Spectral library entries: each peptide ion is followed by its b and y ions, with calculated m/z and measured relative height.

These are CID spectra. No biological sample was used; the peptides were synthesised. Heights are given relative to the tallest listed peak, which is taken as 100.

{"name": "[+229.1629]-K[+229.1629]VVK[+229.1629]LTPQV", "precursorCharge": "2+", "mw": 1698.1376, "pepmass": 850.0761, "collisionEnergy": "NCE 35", "peaks": [[343.198, 8.0, "y3"], [444.245, 2.0, "y4"], [556.866, 1.0, "y8(2+)"], [571.915, 20.0, "b4(2+)"], [587.428, 11.0, "b1"], [628.457, 27.0, "b5(2+)"], [678.981, 100.0, "b6(2+)"], [686.497, 6.0, "b2"], [727.507, 3.0, "b7(2+)"], [785.565, 11.0, "b3"], [791.537, 54.0, "b8(2+)"], [914.587, 7.0, "y6"], [1013.656, 5.0, "y7"], [1112.724, 8.0, "y8"], [1142.823, 4.0, "b4"], [1255.907, 7.0, "b5"], [1356.955, 17.0, "b6"]]}

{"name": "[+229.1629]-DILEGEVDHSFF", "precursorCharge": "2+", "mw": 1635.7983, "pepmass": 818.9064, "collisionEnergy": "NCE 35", "peaks": [[345.197, 6.0, "b1"], [458.281, 7.0, "b2"], [537.246, 8.0, "y4"], [571.365, 2.0, "b3"], [619.317, 34.0, "b9(2+)"], [646.812, 1.0, "y11(2+)"], [652.273, 5.0, "y5"], [662.833, 100.0, "b10(2+)"], [700.408, 19.0, "b4"], [736.367, 33.0, "b11(2+)"], [751.341, 2.0, "y6"], [757.429, 7.0, "b5"], [880.384, 2.0, "y7"], [886.472, 17.0, "b6"], [937.405, 5.0, "y8"], [985.540, 17.0, "b7"], [1066.448, 2.0, "y9"], [1100.567, 38.0, "b8"], [1179.532, 2.0, "y10"], [1237.626, 2.0, "b9"], [1292.616, 3.0, "y11"]]}

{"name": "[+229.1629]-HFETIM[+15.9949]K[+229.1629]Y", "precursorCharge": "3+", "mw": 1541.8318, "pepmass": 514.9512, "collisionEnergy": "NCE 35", "peaks": [[182.081, 2.0, "y1"], [322.174, 14.0, "b3(2+)"], [343.691, 28.0, "y3(2+)"], [367.229, 8.0, "b1"], [372.698, 58.0, "b4(2+)"], [400.233, 20.0, "y4(2+)"], [429.240, 28.0, "b5(2+)"], [450.757, 20.0, "y5(2+)"], [502.757, 56.0, "b6(2+)"], [539.339, 58.0, "y2"], [588.812, 4.0, "y7(2+)"], [643.340, 20.0, "b3"], [681.386, 4.0, "b7(2+)"], [686.374, 100.0, "y3"], [744.388, 26.0, "b4"], [799.459, 6.0, "y4"], [857.472, 16.0, "b5"], [900.506, 2.0, "y5"]]}

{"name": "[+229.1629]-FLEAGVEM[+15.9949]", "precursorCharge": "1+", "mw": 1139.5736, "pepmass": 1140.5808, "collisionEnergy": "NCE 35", "peaks": [[377.239, 7.0, "b1"], [490.323, 12.0, "b2"], [619.365, 41.0, "b3"], [690.402, 29.0, "b4"], [747.424, 37.0, "b5"], [764.349, 2.0, "y7"], [846.492, 83.0, "b6"], [975.535, 100.0, "b7"]]}

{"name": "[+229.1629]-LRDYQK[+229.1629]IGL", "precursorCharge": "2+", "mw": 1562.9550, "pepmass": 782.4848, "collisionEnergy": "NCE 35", "peaks": [[343.254, 5.0, "b1"], [499.355, 10.0, "b2"], [611.361, 9.0, "y8(2+)"], [614.382, 59.0, "b3"], [631.885, 90.0, "b6(2+)"], [659.465, 13.0, "y4"], [688.427, 100.0, "b7(2+)"], [716.937, 87.0, "b8(2+)"], [787.524, 1.0, "y5"], [905.504, 8.0, "b5"], [950.587, 76.0, "y6"], [1065.614, 18.0, "y7"], [1221.715, 4.0, "y8"]]}

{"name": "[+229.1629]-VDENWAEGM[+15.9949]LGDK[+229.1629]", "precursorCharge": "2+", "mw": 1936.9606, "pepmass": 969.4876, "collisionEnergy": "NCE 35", "peaks": [[376.276, 100.0, "y1"], [444.266, 50.0, "b2"], [548.324, 16.7, "y3"], [573.308, 16.7, "b3"], [661.408, 16.7, "y4"], [687.351, 16.7, "b4"], [865.465, 33.3, "y6"], [944.468, 33.3, "b6"], [1065.545, 16.7, "y8"], [1073.510, 66.7, "b7"], [1494.710, 16.7, "y11"], [1562.699, 50.0, "b12"]]}

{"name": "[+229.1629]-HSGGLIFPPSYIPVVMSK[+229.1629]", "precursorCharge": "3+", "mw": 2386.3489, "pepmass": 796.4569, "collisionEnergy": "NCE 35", "peaks": [[341.198, 1.0, "b5(2+)"], [376.276, 6.0, "y1"], [397.740, 5.0, "b6(2+)"], [445.273, 18.0, "y6(2+)"], [463.308, 14.0, "y2"], [471.274, 5.0, "b7(2+)"], [501.815, 1.0, "y7(2+)"], [519.800, 2.0, "b8(2+)"], [568.304, 1.0, "b4"], [594.348, 14.0, "y3"], [611.843, 4.0, "b10(2+)"], [681.388, 8.0, "b5"], [693.417, 35.0, "y4"], [723.915, 68.0, "y11(2+)"], [749.916, 100.0, "b12(2+)"], [847.977, 8.0, "b14(2+)"], [889.538, 66.0, "y6"], [897.511, 19.0, "b15(2+)"], [941.541, 41.0, "b7"], [963.031, 15.0, "b16(2+)"], [1002.622, 4.0, "y7"], [1006.547, 13.0, "b17(2+)"], [1165.685, 1.0, "y8"], [1349.770, 2.0, "y10"], [1385.741, 1.0, "b11"], [1446.823, 2.0, "y11"], [1498.826, 9.0, "b12"]]}

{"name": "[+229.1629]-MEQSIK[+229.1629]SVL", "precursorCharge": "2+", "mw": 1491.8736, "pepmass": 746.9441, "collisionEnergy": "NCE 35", "peaks": [[361.211, 9.0, "b1"], [490.253, 18.0, "b2"], [566.842, 1.0, "y8(2+)"], [588.347, 51.0, "b6(2+)"], [618.312, 20.0, "b3"], [631.863, 54.0, "b7(2+)"], [675.460, 16.0, "y4"], [681.397, 100.0, "b8(2+)"], [705.344, 9.0, "b4"], [788.544, 7.0, "y5"], [818.428, 9.0, "b5"], [875.576, 12.0, "y6"], [1003.635, 17.0, "y7"], [1132.677, 17.0, "y8"]]}

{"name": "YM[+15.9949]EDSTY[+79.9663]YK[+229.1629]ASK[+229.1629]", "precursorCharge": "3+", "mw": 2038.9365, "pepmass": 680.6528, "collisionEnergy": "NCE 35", "peaks": [[311.106, 21.0, "b2"], [376.276, 33.0, "y1"], [440.149, 11.0, "b3"], [446.305, 25.0, "y4(2+)"], [463.308, 21.0, "y2"], [527.837, 49.0, "y5(2+)"], [534.345, 32.0, "y3"], [555.176, 24.0, "b4"], [642.208, 26.0, "b5"], [649.352, 85.0, "y6(2+)"], [699.875, 28.0, "y7(2+)"], [743.255, 100.0, "b6"], [753.807, 22.0, "b9(2+)"], [789.325, 13.0, "b10(2+)"], [800.905, 72.0, "y9(2+)"], [832.841, 6.0, "b11(2+)"], [865.426, 84.0, "y10(2+)"], [891.603, 4.0, "y4"], [938.944, 4.0, "y11(2+)"], [986.285, 7.0, "b7"], [1149.348, 2.0, "b8"]]}

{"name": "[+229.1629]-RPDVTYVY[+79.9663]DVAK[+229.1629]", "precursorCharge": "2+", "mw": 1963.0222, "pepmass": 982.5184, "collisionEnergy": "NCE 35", "peaks": [[376.276, 50.0, "y1"], [386.271, 42.0, "b1"], [447.313, 21.0, "y2"], [530.803, 3.0, "b7(2+)"], [546.381, 74.0, "y3"], [598.351, 92.0, "b3"], [634.312, 4.0, "y8(2+)"], [652.318, 1.0, "b8(2+)"], [661.408, 14.0, "y4"], [683.846, 1.0, "y9(2+)"], [697.419, 21.0, "b4"], [709.831, 7.0, "b9(2+)"], [741.360, 9.0, "y10(2+)"], [759.366, 2.0, "b10(2+)"], [789.886, 7.0, "y11(2+)"], [794.884, 4.0, "b11(2+)"], [798.467, 14.0, "b5"], [904.438, 60.0, "y5"], [961.530, 100.0, "b6"], [1003.506, 14.0, "y6"], [1060.599, 13.0, "b7"], [1166.570, 22.0, "y7"], [1267.617, 25.0, "y8"], [1303.629, 10.0, "b8"], [1366.686, 77.0, "y9"], [1418.656, 66.0, "b9"], [1481.713, 11.0, "y10"], [1517.724, 11.0, "b10"], [1578.765, 75.0, "y11"], [1588.761, 23.0, "b11"]]}

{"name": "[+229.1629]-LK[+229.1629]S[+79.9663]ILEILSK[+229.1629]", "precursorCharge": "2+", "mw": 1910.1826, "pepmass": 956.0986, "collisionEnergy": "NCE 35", "peaks": [[343.254, 19.0, "b1"], [376.276, 100.0, "y1"], [409.763, 3.0, "y5(2+)"], [463.308, 38.0, "y2"], [466.305, 4.0, "y6(2+)"], [522.847, 6.0, "y7(2+)"], [547.343, 31.0, "b5(2+)"], [576.392, 46.0, "y3"], [606.346, 6.0, "y8(2+)"], [611.864, 22.0, "b6(2+)"], [668.406, 15.0, "b7(2+)"], [689.476, 53.0, "y4"], [700.512, 42.0, "b2"], [768.464, 89.0, "b9(2+)"], [784.975, 15.0, "y9(2+)"], [818.518, 25.0, "y5"], [867.510, 14.0, "b3"], [931.603, 30.0, "y6"], [980.595, 5.0, "b4"], [1044.687, 32.0, "y7"], [1093.679, 16.0, "b5"], [1211.685, 12.0, "y8"], [1222.721, 12.0, "b6"], [1335.805, 25.0, "b7"], [1448.889, 26.0, "b8"], [1568.943, 7.0, "y9"]]}